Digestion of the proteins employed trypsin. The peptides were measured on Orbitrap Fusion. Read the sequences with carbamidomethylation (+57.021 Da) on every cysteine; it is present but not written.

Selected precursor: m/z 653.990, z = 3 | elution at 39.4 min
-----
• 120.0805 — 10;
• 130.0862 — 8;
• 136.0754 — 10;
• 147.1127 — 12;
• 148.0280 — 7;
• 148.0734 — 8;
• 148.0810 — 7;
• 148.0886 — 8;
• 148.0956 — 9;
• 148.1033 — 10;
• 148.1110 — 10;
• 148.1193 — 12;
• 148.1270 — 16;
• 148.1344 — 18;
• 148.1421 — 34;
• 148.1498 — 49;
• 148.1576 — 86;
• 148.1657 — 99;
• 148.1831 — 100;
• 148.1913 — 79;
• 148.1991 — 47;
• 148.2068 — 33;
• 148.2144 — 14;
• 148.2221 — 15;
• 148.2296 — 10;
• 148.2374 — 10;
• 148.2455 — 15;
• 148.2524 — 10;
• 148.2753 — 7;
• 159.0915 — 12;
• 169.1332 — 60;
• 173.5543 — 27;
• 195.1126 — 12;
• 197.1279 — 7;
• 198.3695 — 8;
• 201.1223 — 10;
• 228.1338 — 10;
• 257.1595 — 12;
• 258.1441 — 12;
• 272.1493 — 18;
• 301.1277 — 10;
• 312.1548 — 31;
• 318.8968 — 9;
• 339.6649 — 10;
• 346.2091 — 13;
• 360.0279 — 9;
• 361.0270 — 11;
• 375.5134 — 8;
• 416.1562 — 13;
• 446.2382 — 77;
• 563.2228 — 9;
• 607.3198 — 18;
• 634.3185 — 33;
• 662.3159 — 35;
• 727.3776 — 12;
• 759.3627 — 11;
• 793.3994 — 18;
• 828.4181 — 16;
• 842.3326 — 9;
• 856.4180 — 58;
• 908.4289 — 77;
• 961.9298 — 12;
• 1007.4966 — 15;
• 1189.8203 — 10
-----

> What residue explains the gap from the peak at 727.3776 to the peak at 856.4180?
Delta = 129.0404; match: glutamate (E) (residue mass 129.0426).

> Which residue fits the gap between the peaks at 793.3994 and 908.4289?
For a gap of 115.0295, the match is aspartate (D), with residue mass 115.0269.

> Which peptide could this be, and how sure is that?
#1 PPPPGPPSEPVDWNFAQK 99%

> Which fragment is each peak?
mz,ion
147.1127,y1
346.2091,y3
607.3198,y5
793.3994,y6
908.4289,y7
1007.4966,y8
195.1126,b2
446.2382,b5
727.3776,b8
856.4180,b9
130.0862,y1-NH3
257.1595,y2-H2O
258.1441,y2-NH3
312.1548,int(PVD)
416.1562,int(DWN)
563.2228,int(DWNF)
120.0805,immonium F
159.0915,immonium W

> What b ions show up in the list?
b2, b5, b8 and b9.

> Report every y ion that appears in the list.
y1, y3, y5, y6, y7 and y8.

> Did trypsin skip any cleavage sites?
No site was missed.